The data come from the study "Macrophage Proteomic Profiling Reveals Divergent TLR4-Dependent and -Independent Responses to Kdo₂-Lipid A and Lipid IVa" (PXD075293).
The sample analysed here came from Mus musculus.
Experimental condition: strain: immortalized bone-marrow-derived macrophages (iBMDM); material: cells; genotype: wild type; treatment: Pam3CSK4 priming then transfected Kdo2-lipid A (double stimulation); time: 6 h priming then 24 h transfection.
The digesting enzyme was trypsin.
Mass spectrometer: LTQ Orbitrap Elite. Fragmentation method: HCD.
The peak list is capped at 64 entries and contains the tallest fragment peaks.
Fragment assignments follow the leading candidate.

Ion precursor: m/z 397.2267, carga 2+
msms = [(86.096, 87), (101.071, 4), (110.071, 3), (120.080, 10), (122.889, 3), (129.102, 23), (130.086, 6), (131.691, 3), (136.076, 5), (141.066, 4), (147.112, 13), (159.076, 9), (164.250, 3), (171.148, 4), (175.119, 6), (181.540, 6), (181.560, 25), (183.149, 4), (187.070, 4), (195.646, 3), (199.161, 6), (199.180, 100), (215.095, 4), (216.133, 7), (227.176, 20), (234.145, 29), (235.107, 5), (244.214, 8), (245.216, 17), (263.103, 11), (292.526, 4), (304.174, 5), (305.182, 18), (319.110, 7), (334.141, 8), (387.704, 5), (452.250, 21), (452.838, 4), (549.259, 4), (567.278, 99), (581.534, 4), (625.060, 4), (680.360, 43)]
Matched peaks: 86.096 (L/I immonium) | 120.080 (F immonium) | 129.102 (y1-18) | 130.086 (y1-17) | 141.066 (internal-AS-18) | 147.112 (y1) | 159.076 (internal-AS) | 199.180 (a2) | 216.133 (y2-18) | 227.176 (b2) | 234.145 (y2) | 235.107 (internal-DF-28) | 263.103 (internal-DF) | 305.182 (y3) | 334.141 (internal-DFA) | 452.250 (y4) | 567.278 (y5) | 680.360 (y6)
Leading candidate: LLDFASK (0.99)
Chemical formula: C37H60N8O11
Error: +0.9 ppm
Matched intensity: 78%
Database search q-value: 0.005
Source protein: Long-chain-fatty-acid--CoA ligase 1 (Acsl1, P41216)
Residues the ladder does not order: none